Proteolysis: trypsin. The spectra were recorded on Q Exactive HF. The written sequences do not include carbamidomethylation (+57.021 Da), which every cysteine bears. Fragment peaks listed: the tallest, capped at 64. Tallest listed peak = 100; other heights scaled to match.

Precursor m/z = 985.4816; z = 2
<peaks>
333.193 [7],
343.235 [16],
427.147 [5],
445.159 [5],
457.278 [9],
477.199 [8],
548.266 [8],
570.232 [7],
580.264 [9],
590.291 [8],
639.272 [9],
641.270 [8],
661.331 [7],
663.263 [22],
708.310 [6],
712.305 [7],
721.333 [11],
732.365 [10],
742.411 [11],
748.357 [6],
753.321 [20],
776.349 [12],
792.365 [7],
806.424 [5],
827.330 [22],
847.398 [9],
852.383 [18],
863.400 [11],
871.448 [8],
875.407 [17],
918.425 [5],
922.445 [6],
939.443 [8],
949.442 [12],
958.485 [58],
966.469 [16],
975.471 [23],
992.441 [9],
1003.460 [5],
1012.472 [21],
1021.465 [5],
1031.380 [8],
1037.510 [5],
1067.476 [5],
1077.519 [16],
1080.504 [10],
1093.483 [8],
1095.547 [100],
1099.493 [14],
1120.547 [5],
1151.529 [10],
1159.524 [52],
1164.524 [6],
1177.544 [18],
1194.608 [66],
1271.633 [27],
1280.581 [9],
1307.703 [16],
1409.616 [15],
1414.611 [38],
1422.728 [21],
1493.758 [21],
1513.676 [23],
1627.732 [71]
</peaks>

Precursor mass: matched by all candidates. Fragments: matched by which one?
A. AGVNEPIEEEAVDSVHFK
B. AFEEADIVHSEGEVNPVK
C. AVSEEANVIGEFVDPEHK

B, AFEEADIVHSEGEVNPVK.

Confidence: very high, 99%
Assignments: [(343.235, "y3+"), (445.159, "int EEAD"), (457.278, "y4+"), (477.199, "b4+"), (548.266, "y10++"), (663.263, "b6+"), (742.411, "y7+"), (748.357, "a7+"), (776.349, "b7+"), (871.448, "y8+"), (875.407, "b8+"), (958.485, "y9+"), (1012.472, "b9+"), (1077.519, "y10-H2O+"), (1095.547, "y10+"), (1099.493, "b10+"), (1194.608, "y11+"), (1307.703, "y12+"), (1414.611, "b13+"), (1422.728, "y13+"), (1493.758, "y14+"), (1513.676, "b14+"), (1627.732, "b15+")]